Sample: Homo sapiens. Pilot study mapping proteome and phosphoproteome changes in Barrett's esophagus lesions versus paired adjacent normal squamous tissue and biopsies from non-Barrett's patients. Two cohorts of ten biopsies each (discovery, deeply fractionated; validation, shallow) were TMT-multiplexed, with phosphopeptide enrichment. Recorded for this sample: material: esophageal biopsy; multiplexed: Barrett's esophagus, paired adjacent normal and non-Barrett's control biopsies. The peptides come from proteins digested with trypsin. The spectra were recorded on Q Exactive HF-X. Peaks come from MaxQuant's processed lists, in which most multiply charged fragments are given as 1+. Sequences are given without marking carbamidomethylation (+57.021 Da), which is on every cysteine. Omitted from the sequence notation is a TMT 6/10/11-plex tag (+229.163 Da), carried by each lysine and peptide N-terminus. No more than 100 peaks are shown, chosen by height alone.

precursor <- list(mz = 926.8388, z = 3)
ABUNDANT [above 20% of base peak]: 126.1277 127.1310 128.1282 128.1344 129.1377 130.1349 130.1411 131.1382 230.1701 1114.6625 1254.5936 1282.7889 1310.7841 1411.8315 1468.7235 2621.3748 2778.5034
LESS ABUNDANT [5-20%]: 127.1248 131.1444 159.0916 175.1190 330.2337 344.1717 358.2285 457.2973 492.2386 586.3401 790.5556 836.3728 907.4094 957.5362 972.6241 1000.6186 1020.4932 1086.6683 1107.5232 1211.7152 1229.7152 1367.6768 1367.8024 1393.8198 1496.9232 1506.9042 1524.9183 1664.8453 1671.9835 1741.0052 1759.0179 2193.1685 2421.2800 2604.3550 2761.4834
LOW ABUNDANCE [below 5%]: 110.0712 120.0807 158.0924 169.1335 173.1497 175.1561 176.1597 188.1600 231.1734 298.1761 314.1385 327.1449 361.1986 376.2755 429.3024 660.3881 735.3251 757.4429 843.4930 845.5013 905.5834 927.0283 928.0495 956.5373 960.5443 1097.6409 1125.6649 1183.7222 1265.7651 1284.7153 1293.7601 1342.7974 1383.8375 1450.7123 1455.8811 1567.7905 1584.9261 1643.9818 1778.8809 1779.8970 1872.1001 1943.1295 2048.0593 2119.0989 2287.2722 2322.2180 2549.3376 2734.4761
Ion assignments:
120.0807 immonium F
126.1277 reporter ion
127.1248 reporter ion
127.1310 reporter ion
128.1282 reporter ion
128.1344 reporter ion
129.1377 reporter ion
130.1349 reporter ion
130.1411 reporter ion
131.1382 reporter ion
131.1444 reporter ion
158.0924 y1-17
159.0916 immonium W
175.1190 y1
230.1701 whole tag
231.1734 whole tag iso1
298.1761 int. PVT
330.2337 a1
344.1717 y2-17
358.2285 b1
361.1986 y2
429.3024 a2
457.2973 b2
492.2386 y3
586.3401 b3
735.3251 y5
836.3728 y6
907.4094 y7
972.6241 a5
1000.6186 b5
1020.4932 y8
1086.6683 a6
1097.6409 b6-17
1107.5232 y9
1114.6625 b6
1183.7222 a7
1211.7152 b7
1254.5936 y10
1282.7889 a8
1293.7601 b8-17
1310.7841 b8
1367.6768 y11
1383.8375 a9
1393.8198 b9-18
1411.8315 b9
1450.7123 y12-18
1468.7235 y12
1496.9232 a10
1506.9042 b10-18
1524.9183 b10
1567.7905 y13
1643.9818 a11
1664.8453 y14
1671.9835 b11
1741.0052 b12-18
1759.0179 b12
1778.8809 y15
1779.8970 y15 iso1
1872.1001 b13
1943.1295 b14
2193.1685 y17
2287.2722 b17
2322.2180 y18
2421.2800 y19
2778.5034 precursor
Best candidate: QVEGKNPVTIFSLATNEMWR
Probability: 99%
Also possible: -
Chemical formula: C119[13C]8H202N30[15N]2O35S
Calculated mass: 2777.4940 Da
Error: +0.2 ppm
Bond coverage: 17 of 19
Observed mass: 2777.495 Da
Stretches of unproven order: G4-K5, N16-E17